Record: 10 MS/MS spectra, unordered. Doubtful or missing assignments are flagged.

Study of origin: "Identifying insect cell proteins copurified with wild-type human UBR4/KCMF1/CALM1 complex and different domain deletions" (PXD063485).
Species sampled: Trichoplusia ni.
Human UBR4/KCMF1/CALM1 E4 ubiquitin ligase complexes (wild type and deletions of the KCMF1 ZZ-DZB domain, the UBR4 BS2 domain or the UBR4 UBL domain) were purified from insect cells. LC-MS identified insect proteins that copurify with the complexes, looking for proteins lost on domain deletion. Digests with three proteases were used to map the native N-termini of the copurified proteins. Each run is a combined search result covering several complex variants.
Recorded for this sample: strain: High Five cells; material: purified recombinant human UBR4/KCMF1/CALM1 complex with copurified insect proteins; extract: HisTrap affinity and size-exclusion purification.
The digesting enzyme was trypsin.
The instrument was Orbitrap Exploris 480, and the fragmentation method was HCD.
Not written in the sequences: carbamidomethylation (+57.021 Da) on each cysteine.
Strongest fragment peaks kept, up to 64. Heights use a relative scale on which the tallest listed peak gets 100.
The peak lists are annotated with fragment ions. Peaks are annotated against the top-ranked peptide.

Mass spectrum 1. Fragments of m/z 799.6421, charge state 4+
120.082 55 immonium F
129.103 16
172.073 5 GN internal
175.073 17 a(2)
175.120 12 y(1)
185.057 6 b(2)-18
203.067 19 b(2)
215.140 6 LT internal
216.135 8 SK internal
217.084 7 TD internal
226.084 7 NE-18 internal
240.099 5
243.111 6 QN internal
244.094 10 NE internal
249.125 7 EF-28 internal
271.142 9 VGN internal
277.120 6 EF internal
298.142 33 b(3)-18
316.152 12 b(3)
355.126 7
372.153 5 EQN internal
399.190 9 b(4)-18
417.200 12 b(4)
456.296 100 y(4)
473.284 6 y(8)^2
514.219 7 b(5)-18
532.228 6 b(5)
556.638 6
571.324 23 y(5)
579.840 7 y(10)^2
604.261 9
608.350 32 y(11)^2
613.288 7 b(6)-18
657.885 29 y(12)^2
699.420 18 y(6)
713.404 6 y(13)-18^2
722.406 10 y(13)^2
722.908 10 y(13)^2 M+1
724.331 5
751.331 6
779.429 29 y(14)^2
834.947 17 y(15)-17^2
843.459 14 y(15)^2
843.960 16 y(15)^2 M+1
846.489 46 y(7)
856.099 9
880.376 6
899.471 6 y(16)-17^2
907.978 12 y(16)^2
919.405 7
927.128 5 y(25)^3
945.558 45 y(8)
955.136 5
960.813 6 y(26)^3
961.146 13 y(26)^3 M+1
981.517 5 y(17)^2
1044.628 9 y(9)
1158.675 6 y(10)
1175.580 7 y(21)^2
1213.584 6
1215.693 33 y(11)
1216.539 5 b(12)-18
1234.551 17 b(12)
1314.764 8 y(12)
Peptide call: DSLTDVSKN(deam)GSEFEQNEVGNVVFKDPIAR (0.95)

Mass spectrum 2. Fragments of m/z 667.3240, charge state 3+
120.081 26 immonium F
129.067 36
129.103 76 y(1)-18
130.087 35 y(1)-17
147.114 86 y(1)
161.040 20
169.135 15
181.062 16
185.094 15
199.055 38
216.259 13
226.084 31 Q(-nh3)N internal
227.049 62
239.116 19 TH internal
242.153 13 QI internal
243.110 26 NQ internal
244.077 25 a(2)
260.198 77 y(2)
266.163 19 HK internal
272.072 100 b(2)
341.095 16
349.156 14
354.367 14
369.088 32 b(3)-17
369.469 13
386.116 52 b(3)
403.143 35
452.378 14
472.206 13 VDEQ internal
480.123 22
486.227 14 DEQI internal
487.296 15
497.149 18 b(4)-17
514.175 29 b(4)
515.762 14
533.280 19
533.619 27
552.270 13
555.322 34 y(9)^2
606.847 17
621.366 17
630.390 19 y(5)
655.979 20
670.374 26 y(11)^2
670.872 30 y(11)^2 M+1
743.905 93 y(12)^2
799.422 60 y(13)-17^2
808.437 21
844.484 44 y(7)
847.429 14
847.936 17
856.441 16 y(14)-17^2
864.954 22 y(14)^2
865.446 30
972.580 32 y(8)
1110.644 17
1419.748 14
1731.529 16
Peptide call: CQ(-nh3)NQFETHKVDEQILK (0.45); else CQNQ(-nh3)FETHKVDEQILK (0.20); else CQN(-nh3)QFETHKVDEQILK (0.10)

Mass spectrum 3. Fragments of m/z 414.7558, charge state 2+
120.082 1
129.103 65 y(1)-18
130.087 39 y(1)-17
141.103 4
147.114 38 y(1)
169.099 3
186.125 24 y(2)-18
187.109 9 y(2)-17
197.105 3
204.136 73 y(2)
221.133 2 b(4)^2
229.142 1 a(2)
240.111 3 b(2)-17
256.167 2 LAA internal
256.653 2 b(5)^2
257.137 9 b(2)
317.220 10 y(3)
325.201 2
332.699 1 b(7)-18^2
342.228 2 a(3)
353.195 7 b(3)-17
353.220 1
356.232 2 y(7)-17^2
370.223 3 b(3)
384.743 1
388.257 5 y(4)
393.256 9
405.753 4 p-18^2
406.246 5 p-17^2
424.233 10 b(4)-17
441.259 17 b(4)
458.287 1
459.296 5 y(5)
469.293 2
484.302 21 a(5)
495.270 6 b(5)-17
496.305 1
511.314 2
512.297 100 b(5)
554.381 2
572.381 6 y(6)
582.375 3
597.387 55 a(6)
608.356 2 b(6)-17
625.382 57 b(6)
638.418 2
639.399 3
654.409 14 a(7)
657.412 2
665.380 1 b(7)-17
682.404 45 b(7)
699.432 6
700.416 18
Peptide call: (carb)-GRLAALGK (0.90)

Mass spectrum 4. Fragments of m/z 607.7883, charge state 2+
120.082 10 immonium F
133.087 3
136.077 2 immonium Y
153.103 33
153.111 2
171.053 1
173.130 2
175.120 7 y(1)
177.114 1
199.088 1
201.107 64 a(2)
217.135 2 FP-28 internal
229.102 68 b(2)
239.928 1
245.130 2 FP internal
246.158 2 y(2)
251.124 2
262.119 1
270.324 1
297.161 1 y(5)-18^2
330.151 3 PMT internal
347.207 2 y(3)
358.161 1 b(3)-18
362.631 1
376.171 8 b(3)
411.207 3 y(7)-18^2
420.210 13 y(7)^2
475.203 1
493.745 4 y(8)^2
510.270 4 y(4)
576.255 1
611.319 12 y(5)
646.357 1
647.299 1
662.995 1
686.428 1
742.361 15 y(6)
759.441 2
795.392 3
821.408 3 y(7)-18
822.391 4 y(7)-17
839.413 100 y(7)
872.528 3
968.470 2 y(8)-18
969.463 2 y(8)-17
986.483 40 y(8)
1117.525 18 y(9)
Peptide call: PMFPMTYTAR (0.99)

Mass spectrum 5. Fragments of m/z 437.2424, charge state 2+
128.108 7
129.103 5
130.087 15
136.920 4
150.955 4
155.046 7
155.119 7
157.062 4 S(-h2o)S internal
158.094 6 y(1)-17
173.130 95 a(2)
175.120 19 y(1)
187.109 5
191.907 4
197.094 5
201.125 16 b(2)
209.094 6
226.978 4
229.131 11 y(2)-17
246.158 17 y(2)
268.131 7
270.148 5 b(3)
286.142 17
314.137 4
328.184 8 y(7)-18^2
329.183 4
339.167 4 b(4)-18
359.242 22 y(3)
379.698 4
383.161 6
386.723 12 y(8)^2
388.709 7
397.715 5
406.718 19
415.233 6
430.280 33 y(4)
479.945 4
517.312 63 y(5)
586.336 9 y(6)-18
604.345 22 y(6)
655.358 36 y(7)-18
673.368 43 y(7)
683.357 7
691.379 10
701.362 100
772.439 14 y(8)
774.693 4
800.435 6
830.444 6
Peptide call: TVS(-h2o)SSAIAR (0.85); else TVSS(-h2o)SAIAR (0.05)

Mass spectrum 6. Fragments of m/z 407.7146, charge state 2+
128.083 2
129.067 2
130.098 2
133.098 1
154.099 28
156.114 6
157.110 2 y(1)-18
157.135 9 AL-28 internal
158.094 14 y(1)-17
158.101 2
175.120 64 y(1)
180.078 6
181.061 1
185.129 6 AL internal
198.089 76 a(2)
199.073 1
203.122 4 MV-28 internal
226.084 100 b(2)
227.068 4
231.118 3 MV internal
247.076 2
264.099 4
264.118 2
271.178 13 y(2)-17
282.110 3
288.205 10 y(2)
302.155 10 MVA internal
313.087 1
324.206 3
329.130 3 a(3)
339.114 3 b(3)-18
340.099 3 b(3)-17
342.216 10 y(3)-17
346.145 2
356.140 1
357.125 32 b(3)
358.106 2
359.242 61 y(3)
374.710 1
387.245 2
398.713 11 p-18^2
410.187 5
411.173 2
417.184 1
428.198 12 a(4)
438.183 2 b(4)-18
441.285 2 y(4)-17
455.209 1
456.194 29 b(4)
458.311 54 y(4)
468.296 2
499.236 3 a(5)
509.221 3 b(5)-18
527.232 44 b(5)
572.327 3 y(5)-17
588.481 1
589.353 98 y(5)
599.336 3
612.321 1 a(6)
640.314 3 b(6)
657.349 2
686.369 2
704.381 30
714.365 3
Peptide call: D(-h2o)QMVALR (0.75)

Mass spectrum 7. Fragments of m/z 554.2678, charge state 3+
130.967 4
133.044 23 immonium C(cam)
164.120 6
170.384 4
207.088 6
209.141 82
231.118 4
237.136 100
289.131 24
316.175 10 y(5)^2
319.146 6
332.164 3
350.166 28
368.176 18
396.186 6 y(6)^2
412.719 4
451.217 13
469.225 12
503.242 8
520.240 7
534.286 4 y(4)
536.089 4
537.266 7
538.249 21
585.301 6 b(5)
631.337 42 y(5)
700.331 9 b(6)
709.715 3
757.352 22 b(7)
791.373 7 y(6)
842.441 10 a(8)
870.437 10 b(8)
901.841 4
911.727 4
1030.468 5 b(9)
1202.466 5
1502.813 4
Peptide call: IREGEN(deam)GLCPACRK (0.90)

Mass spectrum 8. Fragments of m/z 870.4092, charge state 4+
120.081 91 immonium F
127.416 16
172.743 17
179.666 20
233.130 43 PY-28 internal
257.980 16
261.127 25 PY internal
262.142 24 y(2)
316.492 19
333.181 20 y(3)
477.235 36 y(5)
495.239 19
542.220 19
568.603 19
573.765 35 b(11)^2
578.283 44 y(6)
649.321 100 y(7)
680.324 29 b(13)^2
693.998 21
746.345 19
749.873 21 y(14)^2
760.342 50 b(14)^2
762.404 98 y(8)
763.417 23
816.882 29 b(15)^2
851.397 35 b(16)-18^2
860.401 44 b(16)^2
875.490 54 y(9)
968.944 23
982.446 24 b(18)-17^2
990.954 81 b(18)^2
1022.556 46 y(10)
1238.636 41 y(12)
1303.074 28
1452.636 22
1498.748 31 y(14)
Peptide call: PSHTVDAHTAEVNCLSFNPYSEFILATGSADK (0.90)

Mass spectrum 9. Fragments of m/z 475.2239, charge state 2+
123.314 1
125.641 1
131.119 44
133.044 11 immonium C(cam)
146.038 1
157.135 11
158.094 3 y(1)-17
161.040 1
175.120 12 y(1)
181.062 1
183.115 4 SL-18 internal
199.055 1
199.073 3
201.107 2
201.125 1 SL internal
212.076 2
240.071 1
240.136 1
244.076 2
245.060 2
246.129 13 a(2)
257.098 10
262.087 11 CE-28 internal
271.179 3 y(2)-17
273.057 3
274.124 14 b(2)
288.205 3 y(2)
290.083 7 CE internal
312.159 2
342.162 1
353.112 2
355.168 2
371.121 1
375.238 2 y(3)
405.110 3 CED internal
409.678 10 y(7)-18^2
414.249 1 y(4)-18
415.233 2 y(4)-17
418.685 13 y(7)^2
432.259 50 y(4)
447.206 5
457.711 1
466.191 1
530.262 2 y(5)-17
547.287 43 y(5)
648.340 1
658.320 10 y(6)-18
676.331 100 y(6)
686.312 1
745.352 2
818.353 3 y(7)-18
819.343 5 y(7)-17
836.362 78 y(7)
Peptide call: LCEDGSLR (0.99)

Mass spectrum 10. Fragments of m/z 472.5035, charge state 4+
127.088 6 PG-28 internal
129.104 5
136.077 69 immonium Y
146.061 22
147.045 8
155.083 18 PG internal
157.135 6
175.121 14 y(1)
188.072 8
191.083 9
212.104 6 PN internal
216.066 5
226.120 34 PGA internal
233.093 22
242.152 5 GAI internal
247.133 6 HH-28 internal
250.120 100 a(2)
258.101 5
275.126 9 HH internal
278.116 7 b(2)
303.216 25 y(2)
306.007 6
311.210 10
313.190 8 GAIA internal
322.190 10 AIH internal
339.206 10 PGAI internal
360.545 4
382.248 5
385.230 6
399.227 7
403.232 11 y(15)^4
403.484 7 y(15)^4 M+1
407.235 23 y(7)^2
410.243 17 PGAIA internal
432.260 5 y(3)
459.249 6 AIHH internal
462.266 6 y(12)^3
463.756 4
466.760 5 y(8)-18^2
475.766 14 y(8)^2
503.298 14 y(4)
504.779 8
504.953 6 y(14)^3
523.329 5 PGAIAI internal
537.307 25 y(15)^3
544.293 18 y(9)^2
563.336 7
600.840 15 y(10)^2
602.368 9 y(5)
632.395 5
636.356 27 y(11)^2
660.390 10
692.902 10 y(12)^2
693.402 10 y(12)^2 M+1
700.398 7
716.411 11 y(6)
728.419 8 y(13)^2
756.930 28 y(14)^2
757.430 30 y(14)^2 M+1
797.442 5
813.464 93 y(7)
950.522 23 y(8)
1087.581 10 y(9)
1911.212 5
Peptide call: NYPGAIAIHHPNVAEKR (0.99)